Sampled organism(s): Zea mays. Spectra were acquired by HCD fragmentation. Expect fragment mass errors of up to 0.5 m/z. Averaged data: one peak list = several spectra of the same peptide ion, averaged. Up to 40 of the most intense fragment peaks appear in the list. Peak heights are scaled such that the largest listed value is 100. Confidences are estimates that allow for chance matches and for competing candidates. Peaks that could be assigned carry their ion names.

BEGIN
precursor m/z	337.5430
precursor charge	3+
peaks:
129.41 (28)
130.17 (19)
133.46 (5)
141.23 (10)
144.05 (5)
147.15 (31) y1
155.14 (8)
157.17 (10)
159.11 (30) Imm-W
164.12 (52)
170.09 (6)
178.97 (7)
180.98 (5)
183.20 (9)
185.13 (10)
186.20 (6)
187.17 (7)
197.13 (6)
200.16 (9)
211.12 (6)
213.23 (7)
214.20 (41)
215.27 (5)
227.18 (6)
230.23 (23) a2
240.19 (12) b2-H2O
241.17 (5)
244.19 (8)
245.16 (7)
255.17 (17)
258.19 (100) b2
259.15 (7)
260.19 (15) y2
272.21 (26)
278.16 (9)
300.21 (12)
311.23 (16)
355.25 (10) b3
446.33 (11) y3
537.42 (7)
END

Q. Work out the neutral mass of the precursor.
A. Mass (neutral) 1009.607 Da, computed as (m/z − 1.00728) × 3.

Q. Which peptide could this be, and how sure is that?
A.
#1 RTPPIWLK - probable, 90%

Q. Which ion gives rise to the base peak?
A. m/z 258.19 = b2; the first 2 residues (RT), charge 1+.

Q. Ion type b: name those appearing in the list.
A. b2 and b3.

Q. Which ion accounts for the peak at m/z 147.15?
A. That peak, m/z 147.15, is y1: the last residue (K), charge 1+.